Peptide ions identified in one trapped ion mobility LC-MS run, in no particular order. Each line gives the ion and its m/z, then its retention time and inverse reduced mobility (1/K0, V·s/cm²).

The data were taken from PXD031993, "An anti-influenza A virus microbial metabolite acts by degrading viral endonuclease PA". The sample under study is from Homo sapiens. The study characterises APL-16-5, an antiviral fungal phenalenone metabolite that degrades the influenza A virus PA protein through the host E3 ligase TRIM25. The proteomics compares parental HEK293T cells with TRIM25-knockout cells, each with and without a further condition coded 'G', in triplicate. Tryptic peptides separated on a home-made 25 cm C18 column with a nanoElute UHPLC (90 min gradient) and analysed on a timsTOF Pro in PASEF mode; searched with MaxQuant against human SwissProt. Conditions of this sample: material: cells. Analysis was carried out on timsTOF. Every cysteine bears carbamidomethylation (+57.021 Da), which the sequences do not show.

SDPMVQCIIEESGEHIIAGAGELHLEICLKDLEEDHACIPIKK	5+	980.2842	83.3	1.132
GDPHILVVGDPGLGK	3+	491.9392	43.7	0.807
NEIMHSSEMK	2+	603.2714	9.6	0.938
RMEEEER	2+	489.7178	6.0	0.826
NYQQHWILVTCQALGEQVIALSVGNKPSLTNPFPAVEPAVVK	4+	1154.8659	85.5	1.052
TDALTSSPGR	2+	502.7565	10.5	0.832
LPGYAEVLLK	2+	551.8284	58.8	0.899
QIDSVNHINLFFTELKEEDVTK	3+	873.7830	68.8	1.084
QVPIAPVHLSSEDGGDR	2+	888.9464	35.1	1.075
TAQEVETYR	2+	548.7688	11.0	0.882
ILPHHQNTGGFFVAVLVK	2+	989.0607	55.2	1.219
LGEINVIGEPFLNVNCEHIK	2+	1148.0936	69.2	1.313
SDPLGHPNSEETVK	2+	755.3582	12.4	1.010
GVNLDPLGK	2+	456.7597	39.3	0.812
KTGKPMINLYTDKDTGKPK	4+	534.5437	13.4	0.865
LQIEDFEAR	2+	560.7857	43.4	0.900
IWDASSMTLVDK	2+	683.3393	53.5	0.974
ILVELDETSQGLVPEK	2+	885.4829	59.0	1.132
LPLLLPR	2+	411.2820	57.1	0.792
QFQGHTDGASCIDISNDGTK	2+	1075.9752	23.4	1.212
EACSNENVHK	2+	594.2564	4.1	0.875
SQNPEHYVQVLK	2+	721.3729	29.5	1.049
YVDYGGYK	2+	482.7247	18.4	0.825
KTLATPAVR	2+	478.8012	10.5	0.875
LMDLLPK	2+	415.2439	50.3	0.776
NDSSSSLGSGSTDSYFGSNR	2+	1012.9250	31.0	1.137
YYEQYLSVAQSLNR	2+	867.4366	57.2	1.102
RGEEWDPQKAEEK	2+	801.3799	11.0	1.017
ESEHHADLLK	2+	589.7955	8.2	0.920
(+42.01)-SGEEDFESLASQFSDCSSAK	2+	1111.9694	67.4	1.269
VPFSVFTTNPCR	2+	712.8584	55.2	1.004
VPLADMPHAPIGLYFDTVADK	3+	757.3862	76.1	0.958
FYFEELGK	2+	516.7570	51.9	0.888
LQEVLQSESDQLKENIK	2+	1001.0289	39.2	1.202
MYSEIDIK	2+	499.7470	32.7	0.856
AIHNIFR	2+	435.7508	20.4	0.797
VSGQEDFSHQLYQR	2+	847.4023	26.5	1.112
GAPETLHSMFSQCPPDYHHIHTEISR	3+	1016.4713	42.2	1.082
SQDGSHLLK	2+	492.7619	8.7	0.863
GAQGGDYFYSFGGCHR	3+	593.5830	39.5	0.874
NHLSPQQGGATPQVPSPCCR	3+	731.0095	23.2	0.887
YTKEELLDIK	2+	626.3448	32.3	0.977
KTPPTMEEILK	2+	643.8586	35.0	0.937
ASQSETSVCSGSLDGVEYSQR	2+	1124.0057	31.6	1.219
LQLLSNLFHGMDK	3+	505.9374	69.7	0.802
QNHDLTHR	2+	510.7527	4.4	0.827
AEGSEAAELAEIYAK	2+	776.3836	50.4	1.044
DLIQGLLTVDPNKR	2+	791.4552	65.7	1.135
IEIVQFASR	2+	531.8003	46.9	0.867
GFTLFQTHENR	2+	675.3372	38.3	0.988
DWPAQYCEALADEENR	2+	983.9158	53.7	1.133
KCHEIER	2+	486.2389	2.1	0.812
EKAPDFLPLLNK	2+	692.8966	60.4	0.975
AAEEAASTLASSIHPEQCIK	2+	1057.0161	40.8	1.312
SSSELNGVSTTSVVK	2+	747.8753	27.9	1.019
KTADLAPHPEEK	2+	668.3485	7.7	0.965
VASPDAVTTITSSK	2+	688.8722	29.2	0.998
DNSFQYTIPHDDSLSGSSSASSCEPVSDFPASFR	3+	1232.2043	67.0	1.125
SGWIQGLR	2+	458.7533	40.4	0.817
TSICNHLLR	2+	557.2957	20.3	0.910
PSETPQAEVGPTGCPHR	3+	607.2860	13.9	0.852
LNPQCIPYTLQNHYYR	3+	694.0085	47.9	0.905